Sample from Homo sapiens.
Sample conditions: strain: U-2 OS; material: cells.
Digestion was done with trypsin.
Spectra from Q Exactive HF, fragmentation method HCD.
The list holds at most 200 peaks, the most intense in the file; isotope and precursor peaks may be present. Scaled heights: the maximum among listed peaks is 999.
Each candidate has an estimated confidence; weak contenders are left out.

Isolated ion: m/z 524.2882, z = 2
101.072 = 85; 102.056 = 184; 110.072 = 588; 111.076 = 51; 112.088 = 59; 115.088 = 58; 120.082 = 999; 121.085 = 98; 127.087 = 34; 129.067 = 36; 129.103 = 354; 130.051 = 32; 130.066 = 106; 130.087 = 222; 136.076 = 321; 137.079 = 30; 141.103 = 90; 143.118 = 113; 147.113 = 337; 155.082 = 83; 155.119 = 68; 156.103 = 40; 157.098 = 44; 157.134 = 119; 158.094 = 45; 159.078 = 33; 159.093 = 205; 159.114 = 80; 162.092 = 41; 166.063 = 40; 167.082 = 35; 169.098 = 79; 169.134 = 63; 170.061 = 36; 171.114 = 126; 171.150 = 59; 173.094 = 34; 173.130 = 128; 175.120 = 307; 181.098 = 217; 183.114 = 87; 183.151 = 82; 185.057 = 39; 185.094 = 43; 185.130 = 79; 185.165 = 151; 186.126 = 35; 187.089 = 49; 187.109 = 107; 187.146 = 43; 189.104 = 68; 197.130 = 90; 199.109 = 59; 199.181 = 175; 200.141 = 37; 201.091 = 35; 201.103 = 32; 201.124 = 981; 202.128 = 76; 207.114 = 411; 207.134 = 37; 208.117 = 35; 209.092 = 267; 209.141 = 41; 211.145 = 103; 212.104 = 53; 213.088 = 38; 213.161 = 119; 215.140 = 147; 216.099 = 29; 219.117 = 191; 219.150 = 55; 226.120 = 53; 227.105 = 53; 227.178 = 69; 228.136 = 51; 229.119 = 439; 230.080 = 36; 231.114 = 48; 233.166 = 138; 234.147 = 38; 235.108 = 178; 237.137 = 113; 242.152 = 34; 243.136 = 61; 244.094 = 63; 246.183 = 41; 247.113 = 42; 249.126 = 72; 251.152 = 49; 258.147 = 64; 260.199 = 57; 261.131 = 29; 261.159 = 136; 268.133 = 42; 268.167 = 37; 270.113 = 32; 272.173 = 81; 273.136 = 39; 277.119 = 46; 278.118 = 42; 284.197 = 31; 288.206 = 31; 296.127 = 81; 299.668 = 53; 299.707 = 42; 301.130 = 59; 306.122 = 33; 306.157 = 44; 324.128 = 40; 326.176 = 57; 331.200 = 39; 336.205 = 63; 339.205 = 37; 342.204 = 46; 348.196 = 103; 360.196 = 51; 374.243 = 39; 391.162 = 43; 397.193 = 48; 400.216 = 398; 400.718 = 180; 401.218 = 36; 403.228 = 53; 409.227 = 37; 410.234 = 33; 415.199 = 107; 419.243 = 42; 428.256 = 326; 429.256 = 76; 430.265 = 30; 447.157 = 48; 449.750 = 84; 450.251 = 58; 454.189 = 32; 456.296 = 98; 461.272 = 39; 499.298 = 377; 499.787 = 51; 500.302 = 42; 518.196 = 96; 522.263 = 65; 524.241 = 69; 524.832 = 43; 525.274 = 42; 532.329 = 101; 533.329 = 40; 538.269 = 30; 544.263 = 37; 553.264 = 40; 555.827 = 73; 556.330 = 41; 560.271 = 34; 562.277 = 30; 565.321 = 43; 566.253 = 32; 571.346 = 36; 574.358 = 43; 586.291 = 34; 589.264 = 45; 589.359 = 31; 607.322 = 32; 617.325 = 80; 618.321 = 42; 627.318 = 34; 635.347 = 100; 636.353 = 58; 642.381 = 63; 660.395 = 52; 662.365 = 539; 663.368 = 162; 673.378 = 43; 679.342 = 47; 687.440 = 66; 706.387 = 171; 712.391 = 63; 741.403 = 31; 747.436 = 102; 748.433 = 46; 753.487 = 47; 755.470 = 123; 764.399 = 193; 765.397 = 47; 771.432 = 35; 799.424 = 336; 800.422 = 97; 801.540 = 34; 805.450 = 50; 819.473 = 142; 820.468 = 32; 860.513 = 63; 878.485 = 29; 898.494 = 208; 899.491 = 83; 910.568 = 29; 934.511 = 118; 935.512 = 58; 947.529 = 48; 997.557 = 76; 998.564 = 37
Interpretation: DILALM[Oxidation]EVK
Est. probability: 0.90
Calculated mass: 1046.5682 Da | Error: -6.0 ppm | Explained intensity: 18% | Bonds covered: 6 of 8 | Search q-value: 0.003 | Source protein: THAP domain-containing protein 11 (THAP11, Q96EK4) | Location: 266-274 | Organism: Homo sapiens
Peak labels:
ion	m/z
y1 +K	147.113
y2 +V	246.183
y4 +M[Oxidation]E	522.263
y5 +L	635.347
y6 +A	706.387
y7 +L	819.473
b2 +DI	229.119
b3 +L	342.204
y1-H2O	129.103
y1-NH3	130.087
y5-CH4SO	571.346
y5-NH3	618.321
y7-CH4SO	755.470
a2	201.124
E immonium	102.056
a2 M+1	202.128
y5 M+1	636.353